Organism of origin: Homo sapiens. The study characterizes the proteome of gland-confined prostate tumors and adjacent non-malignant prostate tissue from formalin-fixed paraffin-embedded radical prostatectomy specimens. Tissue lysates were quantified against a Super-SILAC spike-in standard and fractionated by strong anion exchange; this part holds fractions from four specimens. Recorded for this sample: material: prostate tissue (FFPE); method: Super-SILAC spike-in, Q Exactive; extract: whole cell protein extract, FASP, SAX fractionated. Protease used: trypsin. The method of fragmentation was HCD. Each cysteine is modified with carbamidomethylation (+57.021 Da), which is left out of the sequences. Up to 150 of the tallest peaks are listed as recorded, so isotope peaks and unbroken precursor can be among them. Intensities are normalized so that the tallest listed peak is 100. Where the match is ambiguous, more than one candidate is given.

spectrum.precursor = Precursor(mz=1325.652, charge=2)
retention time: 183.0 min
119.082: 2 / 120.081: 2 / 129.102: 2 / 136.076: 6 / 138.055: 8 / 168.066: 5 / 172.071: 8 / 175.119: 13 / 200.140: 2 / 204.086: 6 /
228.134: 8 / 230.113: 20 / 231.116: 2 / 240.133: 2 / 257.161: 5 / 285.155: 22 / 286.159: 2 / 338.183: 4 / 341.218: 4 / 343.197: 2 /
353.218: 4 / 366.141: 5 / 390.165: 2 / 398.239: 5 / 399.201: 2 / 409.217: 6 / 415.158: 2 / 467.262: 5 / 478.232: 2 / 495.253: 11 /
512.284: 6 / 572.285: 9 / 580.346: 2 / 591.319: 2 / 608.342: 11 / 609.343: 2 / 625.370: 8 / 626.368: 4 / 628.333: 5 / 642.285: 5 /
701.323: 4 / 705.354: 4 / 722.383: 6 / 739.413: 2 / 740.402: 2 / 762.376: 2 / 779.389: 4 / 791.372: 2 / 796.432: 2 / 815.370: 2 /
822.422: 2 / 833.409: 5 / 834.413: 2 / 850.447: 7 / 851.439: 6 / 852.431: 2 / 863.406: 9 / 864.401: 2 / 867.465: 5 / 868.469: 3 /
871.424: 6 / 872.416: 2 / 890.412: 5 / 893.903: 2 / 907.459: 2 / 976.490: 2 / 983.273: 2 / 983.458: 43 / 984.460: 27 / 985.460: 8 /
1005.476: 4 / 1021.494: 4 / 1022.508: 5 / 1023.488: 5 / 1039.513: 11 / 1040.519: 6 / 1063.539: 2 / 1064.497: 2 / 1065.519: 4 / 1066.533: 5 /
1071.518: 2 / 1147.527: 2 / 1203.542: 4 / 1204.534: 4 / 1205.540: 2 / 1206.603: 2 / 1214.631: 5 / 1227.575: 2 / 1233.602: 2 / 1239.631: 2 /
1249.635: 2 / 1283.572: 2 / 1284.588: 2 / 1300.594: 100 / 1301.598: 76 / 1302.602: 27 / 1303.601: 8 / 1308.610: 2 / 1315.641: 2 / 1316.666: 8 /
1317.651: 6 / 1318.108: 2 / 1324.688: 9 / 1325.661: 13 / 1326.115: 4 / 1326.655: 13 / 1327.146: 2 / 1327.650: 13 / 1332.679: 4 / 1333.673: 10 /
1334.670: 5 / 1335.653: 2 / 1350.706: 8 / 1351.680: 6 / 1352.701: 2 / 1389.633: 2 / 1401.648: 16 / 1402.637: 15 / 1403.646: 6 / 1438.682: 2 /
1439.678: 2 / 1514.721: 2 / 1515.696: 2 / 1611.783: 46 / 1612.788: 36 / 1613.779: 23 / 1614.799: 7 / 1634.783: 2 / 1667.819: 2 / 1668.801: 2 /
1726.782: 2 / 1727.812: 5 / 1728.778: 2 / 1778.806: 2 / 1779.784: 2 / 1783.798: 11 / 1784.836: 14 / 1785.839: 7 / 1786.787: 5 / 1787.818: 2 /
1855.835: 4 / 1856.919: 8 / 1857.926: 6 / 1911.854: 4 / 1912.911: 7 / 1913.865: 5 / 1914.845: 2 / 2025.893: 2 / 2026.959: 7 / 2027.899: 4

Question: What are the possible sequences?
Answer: {"GNILNLNGAGDPLTPGYPANEYAYR": "99%"}

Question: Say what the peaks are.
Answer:
* 136.08 = Y immonium
* 172.07 = b2
* 175.12 = y1
* 200.14 = internal NI-CO
* 228.13 = internal NI
* 257.16 = a3
* 285.16 = b3
* 286.16 = b3 13C
* 338.18 = y2
* 341.22 = internal NIL
* 398.24 = b4
* 399.20 = internal NLNG
* 409.22 = y3
* 495.25 = b5-NH3
* 512.28 = b5
* 572.29 = y4
* 608.34 = b6-NH3
* 609.34 = b6-NH3 13C
* 625.37 = b6
* 626.37 = b6 13C
* 701.32 = y5
* 722.38 = b7-NH3
* 739.41 = b7
* 779.39 = b8-NH3
* 796.43 = b8
* 815.37 = y6
* 850.45 = b9-NH3
* 867.47 = b9
* 868.47 = b9 13C
* 907.46 = b10-NH3
* 983.46 = y8
* 984.46 = y8 13C
* 985.46 = y8 13C2
* 1021.49 = b11-H2O
* 1022.51 = b11-NH3
* 1039.51 = b11
* 1040.52 = b11 13C
* 1203.54 = y10
* 1249.64 = b13
* 1283.57 = y11-NH3
* 1300.59 = y11
* 1301.60 = y11 13C
* 1302.60 = y11 13C2
* 1303.60 = y11 13C3
* 1316.67 = p-H2O++
* 1332.68 = b14-H2O
* 1333.67 = b14-NH3
* 1334.67 = b14-NH3 13C
* 1350.71 = b14
* 1401.65 = y12
* 1514.72 = y13
* 1611.78 = y14
* 1612.79 = y14 13C
* 1613.78 = y14 13C2
* 1667.82 = b17
* 1726.78 = y15
* 1783.80 = y16
* 1911.85 = y18
* 2025.89 = y19

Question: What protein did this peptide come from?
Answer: Glutamate carboxypeptidase 2 (FOLH1, Q04609), residues 256 to 280.

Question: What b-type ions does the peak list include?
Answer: b2, b3, b4, b5, b6, b7, b8, b9, b11, b13, b14 and b17.

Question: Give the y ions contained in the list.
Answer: y1, y2, y3, y4, y5, y6, y8, y10, y11, y12, y13, y14, y15, y16, y18 and y19.